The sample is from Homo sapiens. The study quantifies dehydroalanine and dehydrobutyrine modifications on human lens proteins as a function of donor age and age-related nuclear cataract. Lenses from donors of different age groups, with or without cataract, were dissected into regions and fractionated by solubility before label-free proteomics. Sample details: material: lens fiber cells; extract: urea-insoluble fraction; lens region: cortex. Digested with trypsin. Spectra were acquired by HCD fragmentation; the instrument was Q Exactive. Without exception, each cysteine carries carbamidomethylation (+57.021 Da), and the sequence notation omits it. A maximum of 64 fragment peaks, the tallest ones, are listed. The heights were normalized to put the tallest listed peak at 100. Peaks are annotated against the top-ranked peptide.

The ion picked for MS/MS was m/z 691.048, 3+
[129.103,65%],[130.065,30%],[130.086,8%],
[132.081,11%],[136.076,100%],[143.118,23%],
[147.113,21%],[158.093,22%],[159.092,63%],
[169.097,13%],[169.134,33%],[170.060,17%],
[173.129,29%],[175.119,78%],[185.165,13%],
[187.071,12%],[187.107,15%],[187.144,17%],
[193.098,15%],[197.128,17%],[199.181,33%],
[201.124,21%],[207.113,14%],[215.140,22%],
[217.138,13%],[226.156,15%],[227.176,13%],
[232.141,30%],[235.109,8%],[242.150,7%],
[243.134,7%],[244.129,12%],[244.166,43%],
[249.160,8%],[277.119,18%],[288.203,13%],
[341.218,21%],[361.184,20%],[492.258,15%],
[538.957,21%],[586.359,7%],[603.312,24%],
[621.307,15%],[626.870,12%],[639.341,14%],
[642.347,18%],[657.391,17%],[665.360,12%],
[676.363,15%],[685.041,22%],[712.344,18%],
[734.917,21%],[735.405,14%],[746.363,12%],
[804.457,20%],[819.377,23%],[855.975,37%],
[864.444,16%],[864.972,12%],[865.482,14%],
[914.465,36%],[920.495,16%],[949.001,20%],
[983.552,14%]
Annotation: 158.093 -> y1-NH3, 175.119 -> y1, 199.181 -> a2, 227.176 -> b2, 232.141 -> y2, 242.150 -> int VAA, 361.184 -> y3, 603.312 -> y5, 626.870 -> b11^2+, 665.360 -> y12^2+, 685.041 -> precursor-H2O^3+, 734.917 -> b13^2+, 819.377 -> y7, 855.975 -> b15^2+, 914.465 -> y16-NH3^2+, 920.495 -> b16^2+, 949.001 -> b17^2+, 983.552 -> b9
Likeliest peptide: LLTEREVAALRSQ[+0.9840]LEEGR
Probability correct: 0.85
Alternative assignments: none
Molecular formula: C87H151N27O31
Monoisotopic mass: 2070.1069 Da
Explained intensity: 32%
Backbone bonds with an ion: 8 of 17
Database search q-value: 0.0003
From protein: Filensin (BFSP1, Q12934)
Protein's organism: Homo sapiens
Stretches of unproven order: T3-E6, V7-A9, L10-R11, S12-Q13, L14-E15